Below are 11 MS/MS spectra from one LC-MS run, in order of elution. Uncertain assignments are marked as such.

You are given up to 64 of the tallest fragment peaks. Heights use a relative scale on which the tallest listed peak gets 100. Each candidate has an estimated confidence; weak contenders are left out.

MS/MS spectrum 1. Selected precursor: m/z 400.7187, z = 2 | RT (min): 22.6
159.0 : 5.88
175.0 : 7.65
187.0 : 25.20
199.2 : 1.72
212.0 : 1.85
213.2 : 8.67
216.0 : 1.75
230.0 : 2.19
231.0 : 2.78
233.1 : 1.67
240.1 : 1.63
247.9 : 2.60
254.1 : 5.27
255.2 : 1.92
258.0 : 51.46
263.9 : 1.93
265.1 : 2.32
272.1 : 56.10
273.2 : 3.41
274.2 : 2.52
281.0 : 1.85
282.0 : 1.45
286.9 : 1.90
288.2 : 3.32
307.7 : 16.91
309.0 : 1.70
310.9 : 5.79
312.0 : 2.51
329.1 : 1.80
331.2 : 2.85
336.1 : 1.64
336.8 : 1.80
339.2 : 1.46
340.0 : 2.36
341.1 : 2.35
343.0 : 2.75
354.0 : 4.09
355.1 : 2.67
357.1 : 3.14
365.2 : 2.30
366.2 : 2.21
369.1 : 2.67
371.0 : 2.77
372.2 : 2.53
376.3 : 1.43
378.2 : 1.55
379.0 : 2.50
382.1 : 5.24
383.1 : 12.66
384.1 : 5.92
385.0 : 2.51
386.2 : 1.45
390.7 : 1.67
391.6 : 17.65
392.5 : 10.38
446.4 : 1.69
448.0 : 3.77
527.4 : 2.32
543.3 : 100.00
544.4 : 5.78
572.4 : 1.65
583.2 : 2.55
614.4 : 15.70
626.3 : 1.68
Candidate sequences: {"DAAPGTIR": 0.90}
Calculated monoisotopic mass: 799.4188 Da; Precursor mass error: +5.0 ppm; Cleavages seen: 4 of 7; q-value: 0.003
Peaks accounted for: 159.0 = a(2) | 175.0 = y(1) | 187.0 = b(2) | 230.0 = a(3) | 258.0 = b(3) | 272.1 = y(5)²⁺ | 288.2 = y(2) | 307.7 = y(6)²⁺ | 391.6 = prec-H2O²⁺ | 543.3 = y(5) | 544.4 = y(5) isotope | 614.4 = y(6)

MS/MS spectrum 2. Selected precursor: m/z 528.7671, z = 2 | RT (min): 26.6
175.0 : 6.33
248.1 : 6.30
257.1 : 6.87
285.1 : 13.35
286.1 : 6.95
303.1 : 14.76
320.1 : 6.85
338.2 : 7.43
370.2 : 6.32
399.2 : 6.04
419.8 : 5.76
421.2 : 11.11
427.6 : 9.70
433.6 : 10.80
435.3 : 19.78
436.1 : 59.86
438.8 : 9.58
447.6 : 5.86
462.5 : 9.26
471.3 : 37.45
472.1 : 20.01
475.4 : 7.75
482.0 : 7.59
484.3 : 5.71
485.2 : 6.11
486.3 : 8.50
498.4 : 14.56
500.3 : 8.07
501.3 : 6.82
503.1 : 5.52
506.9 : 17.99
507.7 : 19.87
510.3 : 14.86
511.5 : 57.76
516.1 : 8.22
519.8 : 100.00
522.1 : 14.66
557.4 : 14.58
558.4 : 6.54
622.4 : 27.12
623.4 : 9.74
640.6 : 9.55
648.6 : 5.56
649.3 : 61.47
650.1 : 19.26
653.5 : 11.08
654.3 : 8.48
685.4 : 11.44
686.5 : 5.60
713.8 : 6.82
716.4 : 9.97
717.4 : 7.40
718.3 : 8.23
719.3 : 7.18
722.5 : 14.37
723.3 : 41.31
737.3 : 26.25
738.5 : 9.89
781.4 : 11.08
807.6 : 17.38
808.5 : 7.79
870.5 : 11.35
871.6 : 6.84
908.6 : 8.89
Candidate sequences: {"YRDFAQTR": 0.95}
Calculated monoisotopic mass: 1055.5148 Da; Precursor mass error: +4.5 ppm; Cleavages seen: 6 of 7; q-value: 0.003
Peaks accounted for: 175.0 = y(1) | 303.1 = b(2)-NH3 | 320.1 = b(2) | 435.3 = b(3) | 475.4 = y(4) | 519.8 = prec-H2O²⁺ | 622.4 = y(5) | 623.4 = y(5) isotope | 653.5 = b(5) | 737.3 = y(6) | 781.4 = b(6)

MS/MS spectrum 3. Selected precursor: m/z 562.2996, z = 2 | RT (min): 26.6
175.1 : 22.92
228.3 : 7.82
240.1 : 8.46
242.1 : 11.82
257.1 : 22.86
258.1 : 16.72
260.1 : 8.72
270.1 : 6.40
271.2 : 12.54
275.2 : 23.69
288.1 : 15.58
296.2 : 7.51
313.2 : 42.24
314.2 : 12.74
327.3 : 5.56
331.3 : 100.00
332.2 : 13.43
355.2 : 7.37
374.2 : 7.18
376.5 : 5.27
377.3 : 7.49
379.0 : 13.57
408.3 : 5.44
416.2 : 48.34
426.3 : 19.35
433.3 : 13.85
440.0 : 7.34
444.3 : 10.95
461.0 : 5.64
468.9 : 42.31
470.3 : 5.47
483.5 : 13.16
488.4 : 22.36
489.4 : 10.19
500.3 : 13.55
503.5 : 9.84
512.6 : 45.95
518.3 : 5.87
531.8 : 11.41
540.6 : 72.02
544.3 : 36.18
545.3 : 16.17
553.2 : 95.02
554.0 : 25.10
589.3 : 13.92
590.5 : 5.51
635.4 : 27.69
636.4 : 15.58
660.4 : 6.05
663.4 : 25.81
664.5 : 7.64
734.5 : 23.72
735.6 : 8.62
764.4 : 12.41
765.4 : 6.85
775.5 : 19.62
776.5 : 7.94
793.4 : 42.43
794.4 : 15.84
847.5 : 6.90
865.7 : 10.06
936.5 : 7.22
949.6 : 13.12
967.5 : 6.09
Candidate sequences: {"TGTLAYADRR": 0.95}
Calculated monoisotopic mass: 1122.5782 Da; Precursor mass error: +5.8 ppm; Cleavages seen: 5 of 9; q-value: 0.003
Peaks accounted for: 175.1 = y(1) | 242.1 = b(3)-H2O | 260.1 = b(3) | 313.2 = y(2)-H2O | 331.3 = y(2) | 355.2 = b(4)-H2O | 426.3 = b(5)-H2O | 444.3 = b(5) | 483.5 = y(8)²⁺ | 500.3 = y(4)-NH3 | 553.2 = prec-H2O²⁺ | 589.3 = b(6)-H2O | 660.4 = b(7)-H2O | 663.4 = y(5)-NH3 | 664.5 = y(5)-NH3 isotope | 734.5 = y(6)-NH3 | 735.6 = y(6)-NH3 isotope | 775.5 = b(8)-H2O | 776.5 = b(8)-H2O isotope | 793.4 = b(8) | 794.4 = b(8) isotope | 847.5 = y(7)-NH3 | 949.6 = b(9)

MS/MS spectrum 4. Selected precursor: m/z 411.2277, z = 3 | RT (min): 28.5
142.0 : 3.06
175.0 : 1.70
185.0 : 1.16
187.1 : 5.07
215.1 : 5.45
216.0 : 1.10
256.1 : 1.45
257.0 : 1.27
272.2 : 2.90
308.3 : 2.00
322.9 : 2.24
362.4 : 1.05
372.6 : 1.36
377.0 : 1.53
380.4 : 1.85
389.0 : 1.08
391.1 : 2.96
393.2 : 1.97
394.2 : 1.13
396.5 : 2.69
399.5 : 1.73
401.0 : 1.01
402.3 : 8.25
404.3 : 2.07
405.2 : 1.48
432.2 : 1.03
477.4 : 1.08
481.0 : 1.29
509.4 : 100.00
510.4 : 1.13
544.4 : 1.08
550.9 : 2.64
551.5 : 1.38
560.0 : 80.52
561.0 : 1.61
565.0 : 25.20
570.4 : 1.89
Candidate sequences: none found

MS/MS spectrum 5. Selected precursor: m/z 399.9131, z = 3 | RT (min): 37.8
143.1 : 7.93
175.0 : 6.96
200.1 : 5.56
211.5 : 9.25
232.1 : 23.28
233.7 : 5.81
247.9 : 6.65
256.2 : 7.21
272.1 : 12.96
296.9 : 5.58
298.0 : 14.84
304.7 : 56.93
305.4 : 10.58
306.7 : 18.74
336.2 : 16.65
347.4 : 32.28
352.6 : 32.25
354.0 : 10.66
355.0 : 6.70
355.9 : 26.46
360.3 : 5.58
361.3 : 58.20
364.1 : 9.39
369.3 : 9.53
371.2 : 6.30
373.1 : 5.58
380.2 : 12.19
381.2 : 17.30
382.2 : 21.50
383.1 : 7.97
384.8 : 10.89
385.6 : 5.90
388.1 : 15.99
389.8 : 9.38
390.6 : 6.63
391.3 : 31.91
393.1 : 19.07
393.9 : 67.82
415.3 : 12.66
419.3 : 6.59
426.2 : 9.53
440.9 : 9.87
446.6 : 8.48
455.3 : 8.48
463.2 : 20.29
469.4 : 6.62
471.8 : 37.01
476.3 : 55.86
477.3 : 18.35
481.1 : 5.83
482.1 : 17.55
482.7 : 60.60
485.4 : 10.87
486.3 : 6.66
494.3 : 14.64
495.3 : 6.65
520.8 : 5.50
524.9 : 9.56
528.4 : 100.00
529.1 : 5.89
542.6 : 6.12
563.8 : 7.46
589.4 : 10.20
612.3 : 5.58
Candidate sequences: {"AAILEASGLKPK": 0.55}
Peaks accounted for: 143.1 = b(2) | 256.2 = b(3) | 352.6 = y(10)³⁺ | 369.3 = b(4) | 393.9 = prec-H2O³⁺ | 415.3 = y(8)²⁺ | 471.8 = y(9)²⁺ | 485.4 = y(4) | 528.4 = y(10)²⁺ | 563.8 = y(11)²⁺

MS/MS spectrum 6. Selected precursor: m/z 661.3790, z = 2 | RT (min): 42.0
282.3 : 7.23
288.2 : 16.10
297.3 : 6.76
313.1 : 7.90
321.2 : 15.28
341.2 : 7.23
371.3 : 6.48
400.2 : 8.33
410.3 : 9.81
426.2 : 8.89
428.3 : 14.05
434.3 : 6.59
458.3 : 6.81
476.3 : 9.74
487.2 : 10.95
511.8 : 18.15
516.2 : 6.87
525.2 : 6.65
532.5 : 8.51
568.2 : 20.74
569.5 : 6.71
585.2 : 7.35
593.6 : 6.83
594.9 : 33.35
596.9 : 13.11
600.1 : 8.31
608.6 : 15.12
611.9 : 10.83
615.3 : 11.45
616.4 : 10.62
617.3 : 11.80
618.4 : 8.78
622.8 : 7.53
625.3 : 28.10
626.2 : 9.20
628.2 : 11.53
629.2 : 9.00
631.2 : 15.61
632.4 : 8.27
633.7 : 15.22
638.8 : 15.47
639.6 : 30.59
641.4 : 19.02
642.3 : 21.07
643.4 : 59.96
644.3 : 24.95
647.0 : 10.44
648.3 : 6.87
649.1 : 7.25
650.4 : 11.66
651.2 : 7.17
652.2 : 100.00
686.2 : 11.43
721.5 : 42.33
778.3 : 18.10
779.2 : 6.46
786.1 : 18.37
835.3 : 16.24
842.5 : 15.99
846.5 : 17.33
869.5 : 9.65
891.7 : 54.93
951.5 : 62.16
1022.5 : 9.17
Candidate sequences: {"VSIAPDTLHLQK": 0.70}
Peaks accounted for: 282.3 = b(3)-H2O | 476.3 = y(8)²⁺ | 511.8 = y(9)²⁺ | 525.2 = y(4) | 611.9 = y(11)²⁺ | 652.2 = prec-H2O²⁺ | 951.5 = y(8) | 1022.5 = y(9)

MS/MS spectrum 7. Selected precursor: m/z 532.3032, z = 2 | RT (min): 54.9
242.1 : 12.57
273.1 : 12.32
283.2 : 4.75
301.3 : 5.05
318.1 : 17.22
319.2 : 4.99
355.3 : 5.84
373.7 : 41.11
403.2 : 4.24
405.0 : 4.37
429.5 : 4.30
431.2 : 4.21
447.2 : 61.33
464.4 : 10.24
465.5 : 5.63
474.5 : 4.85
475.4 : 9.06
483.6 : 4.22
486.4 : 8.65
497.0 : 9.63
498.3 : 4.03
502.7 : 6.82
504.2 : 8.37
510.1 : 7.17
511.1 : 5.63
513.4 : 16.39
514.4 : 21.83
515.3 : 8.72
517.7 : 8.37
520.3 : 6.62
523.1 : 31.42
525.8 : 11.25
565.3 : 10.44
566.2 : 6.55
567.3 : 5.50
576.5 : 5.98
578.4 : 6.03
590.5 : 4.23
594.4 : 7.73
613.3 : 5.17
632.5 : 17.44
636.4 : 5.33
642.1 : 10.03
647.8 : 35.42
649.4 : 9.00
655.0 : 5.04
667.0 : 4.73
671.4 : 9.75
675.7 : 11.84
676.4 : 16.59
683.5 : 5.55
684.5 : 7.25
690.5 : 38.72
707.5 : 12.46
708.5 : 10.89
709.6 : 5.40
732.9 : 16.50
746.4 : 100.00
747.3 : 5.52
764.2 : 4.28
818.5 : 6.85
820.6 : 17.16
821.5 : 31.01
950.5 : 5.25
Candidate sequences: {"LGFPAFVNAK": 0.90}
Calculated monoisotopic mass: 1062.5862 Da; Precursor mass error: +5.3 ppm; Cleavages seen: 6 of 9; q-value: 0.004
Peaks accounted for: 318.1 = b(3) | 373.7 = y(7)²⁺ | 431.2 = y(4) | 447.2 = y(8)²⁺ | 486.4 = b(5) | 523.1 = prec-H2O²⁺ | 578.4 = y(5) | 649.4 = y(6) | 746.4 = y(7) | 747.3 = y(7) isotope | 950.5 = y(9)

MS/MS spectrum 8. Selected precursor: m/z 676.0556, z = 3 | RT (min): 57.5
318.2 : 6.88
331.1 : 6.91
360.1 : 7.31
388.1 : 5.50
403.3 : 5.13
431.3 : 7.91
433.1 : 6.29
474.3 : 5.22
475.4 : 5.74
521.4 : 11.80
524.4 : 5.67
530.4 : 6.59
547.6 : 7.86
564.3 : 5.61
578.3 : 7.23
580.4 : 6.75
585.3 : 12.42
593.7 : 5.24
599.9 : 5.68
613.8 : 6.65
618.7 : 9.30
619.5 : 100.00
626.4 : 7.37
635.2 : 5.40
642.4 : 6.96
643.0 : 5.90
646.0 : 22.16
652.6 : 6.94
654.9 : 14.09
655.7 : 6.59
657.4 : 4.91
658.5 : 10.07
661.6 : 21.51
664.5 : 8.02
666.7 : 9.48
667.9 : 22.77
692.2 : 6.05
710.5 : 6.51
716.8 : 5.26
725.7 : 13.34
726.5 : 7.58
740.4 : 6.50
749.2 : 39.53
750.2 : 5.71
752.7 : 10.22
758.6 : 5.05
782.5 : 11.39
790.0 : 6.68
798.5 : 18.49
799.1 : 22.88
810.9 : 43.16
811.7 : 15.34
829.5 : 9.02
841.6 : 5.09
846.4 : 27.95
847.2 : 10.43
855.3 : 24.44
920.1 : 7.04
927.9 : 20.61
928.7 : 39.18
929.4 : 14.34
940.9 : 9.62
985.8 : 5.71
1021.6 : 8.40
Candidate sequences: {"AVFLVNVKNPDALYHVVK": 0.99}
Calculated monoisotopic mass: 2025.1411 Da; Precursor mass error: +1.9 ppm; Cleavages seen: 11 of 17; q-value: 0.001
Peaks accounted for: 318.2 = b(3) | 431.3 = b(4) | 521.4 = y(9)²⁺ | 530.4 = b(5) | 578.3 = y(10)²⁺ | 619.5 = y(16)³⁺ | 642.4 = y(11)²⁺ | 749.2 = y(13)²⁺ | 758.6 = y(6) | 798.5 = y(14)²⁺ | 829.5 = y(7) | 841.6 = b(15)²⁺ | 855.3 = y(15)²⁺ | 928.7 = y(16)²⁺ | 940.9 = b(17)²⁺ | 985.8 = b(9)

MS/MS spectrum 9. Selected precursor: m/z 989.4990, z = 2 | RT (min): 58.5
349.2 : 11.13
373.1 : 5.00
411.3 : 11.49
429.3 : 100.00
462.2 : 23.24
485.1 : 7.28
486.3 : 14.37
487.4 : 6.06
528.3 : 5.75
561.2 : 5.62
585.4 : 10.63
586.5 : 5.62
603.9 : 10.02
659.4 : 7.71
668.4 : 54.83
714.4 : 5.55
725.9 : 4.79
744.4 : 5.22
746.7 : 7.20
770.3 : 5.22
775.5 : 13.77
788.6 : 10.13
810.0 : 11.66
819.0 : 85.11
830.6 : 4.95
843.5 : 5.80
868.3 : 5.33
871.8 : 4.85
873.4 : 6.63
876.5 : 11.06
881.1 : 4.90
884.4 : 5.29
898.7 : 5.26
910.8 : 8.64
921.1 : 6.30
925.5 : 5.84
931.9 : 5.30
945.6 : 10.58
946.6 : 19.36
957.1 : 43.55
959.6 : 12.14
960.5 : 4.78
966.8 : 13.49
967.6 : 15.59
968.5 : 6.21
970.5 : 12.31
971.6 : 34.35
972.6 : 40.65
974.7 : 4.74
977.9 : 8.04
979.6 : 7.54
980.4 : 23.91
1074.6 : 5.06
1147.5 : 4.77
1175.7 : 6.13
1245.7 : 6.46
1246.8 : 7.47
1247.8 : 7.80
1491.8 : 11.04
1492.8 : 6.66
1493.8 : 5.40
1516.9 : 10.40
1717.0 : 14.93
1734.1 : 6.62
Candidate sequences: {"LLDSVDEQFRALEAESR": 0.95}
Calculated monoisotopic mass: 1976.9803 Da; Precursor mass error: +1.6 ppm; Cleavages seen: 9 of 16; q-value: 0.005
Peaks accounted for: 373.1 = y(3)-H2O | 411.3 = b(4)-H2O | 429.3 = b(4) | 462.2 = y(4) | 528.3 = b(5) | 603.9 = y(10)²⁺ | 668.4 = y(11)²⁺ | 725.9 = y(12)²⁺ | 744.4 = a(7) | 775.5 = y(7) | 810.0 = y(14)-H2O²⁺ | 819.0 = y(14)²⁺ | 876.5 = y(15)²⁺ | 980.4 = prec-H2O²⁺ | 1175.7 = a(10) | 1246.8 = a(11) | 1516.9 = b(13) | 1717.0 = b(15)

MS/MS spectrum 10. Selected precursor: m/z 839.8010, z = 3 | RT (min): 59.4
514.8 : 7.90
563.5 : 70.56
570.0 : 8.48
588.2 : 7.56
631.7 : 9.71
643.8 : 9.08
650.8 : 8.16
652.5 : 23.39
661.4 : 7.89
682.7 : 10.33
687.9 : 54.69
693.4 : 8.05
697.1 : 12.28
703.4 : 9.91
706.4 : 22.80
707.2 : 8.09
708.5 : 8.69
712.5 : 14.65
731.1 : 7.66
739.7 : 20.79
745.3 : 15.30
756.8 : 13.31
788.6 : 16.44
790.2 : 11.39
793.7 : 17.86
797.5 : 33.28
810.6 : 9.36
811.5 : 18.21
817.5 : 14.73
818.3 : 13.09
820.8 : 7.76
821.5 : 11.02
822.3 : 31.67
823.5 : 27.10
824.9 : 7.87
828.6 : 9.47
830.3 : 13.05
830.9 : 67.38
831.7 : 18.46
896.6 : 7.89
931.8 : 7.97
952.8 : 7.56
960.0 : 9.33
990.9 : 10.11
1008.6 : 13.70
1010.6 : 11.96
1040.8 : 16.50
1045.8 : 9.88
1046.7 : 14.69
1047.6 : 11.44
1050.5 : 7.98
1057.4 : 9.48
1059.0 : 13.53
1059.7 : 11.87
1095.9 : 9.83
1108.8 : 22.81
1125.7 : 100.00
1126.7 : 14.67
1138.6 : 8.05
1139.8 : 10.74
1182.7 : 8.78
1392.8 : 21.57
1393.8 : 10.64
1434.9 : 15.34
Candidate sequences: {"AQNGAAQAALNPLTAPPPPSVLPPPK": 0.90}
Calculated monoisotopic mass: 2516.3751 Da; Precursor mass error: +2.4 ppm; Cleavages seen: 8 of 25; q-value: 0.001
Peaks accounted for: 514.8 = y(10)²⁺ | 563.5 = y(11)²⁺ | 652.5 = b(14)-H2O²⁺ | 661.4 = b(14)²⁺ | 687.9 = b(15)-H2O²⁺ | 697.1 = b(15)²⁺ or y(14)-H2O²⁺ | 712.5 = b(8) | 811.5 = y(16)²⁺ | 817.5 = y(8)-NH3 | 896.6 = b(10) | 931.8 = y(9) | 1010.6 = b(11) | 1040.8 = b(22)²⁺ | 1108.8 = y(11)-NH3 | 1125.7 = y(11) | 1126.7 = y(11) isotope | 1392.8 = b(15) | 1393.8 = b(15) isotope

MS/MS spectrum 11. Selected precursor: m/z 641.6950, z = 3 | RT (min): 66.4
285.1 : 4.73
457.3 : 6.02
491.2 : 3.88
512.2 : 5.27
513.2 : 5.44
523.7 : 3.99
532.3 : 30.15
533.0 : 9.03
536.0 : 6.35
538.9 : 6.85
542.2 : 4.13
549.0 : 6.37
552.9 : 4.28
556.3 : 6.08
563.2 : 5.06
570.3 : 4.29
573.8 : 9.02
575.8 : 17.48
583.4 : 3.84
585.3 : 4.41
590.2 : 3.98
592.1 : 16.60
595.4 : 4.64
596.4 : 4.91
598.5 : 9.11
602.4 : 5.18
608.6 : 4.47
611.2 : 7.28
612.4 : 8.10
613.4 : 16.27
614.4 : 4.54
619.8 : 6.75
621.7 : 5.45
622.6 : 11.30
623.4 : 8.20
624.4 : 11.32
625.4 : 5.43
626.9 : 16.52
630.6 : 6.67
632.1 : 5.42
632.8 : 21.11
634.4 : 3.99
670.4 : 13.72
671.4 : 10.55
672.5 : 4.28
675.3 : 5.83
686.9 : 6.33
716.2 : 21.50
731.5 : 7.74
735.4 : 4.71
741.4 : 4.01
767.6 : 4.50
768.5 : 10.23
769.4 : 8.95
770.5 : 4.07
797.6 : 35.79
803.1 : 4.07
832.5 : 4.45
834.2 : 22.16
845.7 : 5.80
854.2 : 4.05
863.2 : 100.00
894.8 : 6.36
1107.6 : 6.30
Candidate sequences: no confident match

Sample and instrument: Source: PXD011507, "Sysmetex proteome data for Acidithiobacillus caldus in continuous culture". Sample: Acidithiobacillus caldus. Sample conditions: strain: DSM 8584; genome: GCF_000175575.2; setting: axenic continuous culture, 38 °C; medium: Mackintosh basal salt medium with 5 mM potassium tetrathionate, pH 2.0. Proteolytic enzyme: trypsin. MS2 spectra: CID, acquired on LTQ Orbitrap Elite. Fragment m/z values are accurate only to about 0.5.